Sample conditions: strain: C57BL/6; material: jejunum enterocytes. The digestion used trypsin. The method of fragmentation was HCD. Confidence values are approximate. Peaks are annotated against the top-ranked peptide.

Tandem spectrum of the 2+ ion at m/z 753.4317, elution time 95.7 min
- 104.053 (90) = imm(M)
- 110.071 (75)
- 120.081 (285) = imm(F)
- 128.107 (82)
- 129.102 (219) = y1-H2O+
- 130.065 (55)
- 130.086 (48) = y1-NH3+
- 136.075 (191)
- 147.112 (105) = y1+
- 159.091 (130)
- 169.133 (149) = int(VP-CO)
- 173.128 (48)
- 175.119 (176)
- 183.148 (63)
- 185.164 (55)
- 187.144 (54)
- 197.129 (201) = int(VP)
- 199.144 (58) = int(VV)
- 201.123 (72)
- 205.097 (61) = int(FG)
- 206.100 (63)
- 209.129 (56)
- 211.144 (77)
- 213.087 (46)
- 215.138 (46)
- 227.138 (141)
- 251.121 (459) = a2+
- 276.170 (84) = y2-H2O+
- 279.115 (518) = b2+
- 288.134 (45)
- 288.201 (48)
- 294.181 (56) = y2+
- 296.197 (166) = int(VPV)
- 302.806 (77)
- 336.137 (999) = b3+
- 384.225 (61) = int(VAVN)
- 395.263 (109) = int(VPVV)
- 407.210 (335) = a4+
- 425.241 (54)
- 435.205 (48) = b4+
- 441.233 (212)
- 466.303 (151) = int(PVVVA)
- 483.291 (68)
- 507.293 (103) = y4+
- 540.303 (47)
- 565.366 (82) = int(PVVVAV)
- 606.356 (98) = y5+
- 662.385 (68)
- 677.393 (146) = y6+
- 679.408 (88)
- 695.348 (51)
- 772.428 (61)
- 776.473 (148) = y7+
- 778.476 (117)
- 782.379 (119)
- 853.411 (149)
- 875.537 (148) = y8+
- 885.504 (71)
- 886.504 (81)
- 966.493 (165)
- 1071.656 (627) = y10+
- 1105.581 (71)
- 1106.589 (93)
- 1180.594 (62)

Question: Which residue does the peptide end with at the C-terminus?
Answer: Lysine, K.

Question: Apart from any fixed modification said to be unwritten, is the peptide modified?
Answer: No, nothing to report.

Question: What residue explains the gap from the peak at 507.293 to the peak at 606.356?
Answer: The spacing of 99.063 matches valine (V), whose residue mass is 99.068.

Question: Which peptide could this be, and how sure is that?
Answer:
1. MFGVPVVVAVNVFK [0.99]